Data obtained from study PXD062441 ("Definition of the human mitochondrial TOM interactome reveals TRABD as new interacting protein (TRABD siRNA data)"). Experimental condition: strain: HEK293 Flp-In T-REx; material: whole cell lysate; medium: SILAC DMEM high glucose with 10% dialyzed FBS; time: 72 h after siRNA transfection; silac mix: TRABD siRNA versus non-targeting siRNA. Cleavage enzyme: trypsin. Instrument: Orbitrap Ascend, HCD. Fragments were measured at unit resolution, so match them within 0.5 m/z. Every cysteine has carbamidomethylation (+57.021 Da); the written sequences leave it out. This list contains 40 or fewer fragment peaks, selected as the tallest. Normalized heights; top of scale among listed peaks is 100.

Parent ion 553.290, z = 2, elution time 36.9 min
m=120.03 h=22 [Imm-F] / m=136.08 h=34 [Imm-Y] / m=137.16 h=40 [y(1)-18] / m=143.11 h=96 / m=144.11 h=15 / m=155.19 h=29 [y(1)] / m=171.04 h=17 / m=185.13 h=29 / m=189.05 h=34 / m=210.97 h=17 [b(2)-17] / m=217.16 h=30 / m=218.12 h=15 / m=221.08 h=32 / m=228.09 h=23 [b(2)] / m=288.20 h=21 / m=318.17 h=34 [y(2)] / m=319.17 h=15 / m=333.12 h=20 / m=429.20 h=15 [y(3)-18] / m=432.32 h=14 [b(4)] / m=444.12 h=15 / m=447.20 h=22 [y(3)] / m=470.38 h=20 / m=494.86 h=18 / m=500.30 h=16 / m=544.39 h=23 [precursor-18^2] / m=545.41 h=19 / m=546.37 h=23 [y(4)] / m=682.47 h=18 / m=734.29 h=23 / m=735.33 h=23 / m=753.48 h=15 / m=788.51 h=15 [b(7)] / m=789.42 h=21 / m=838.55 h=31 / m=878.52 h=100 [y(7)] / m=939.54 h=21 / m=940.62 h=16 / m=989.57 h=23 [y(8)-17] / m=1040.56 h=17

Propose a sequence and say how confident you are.
VQGFQVEYK[Label:13C(6)15N(2)]
Match probability: 99%
Other contenders: none in contention

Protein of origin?
Double-stranded RNA-binding protein Staufen homolog 1 (STAU1, O95793), residues 499 to 507.

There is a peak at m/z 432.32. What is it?
The signal at m/z 432.32 corresponds to b(4), namely the first 4 residues (VQGF), charge 1+.